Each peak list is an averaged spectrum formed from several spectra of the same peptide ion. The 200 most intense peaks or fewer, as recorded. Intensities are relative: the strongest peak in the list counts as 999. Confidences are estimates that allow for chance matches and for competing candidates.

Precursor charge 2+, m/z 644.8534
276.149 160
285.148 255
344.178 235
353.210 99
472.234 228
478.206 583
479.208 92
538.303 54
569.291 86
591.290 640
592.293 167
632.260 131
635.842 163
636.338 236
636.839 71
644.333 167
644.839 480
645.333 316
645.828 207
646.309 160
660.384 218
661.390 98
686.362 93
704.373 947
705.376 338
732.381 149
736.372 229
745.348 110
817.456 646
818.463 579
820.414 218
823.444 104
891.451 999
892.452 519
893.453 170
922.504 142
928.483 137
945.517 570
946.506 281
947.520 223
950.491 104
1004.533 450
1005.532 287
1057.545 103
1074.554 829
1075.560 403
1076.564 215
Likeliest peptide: TLEQLLLSDEK
Certainty: 0.99
Chemical formula: C56H97N13O21 | Theoretical neutral mass: 1287.6922 Da | Residues the ladder does not order: T1-L2, S8-D9, E10-K11
Ion assignments:
- 276.149: y2
- 478.206: y4
- 591.290: y5
- 704.373: y6
- 817.456: y7
- 945.517: y8
- 1074.554: y9
- 344.178: b3
- 472.234: b4
- 686.362: y6-H2O
- 928.483: y8-NH3
- 635.842: parent-H2O++
- 636.338: parent-NH3++
- 644.839: parent++
- 479.208: y4 iso1
- 592.293: y5 iso1
- 636.839: parent-NH3++ iso1
- 645.333: parent++ iso1
- 645.828: parent++ iso2
- 705.376: y6 iso1
- 818.463: y7 iso1
- 946.506: y8 iso1
- 947.520: y8 iso2
- 1075.560: y9 iso1
- 1076.564: y9 iso2

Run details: This sample is of Zea mays origin. Fragmentation type: CID.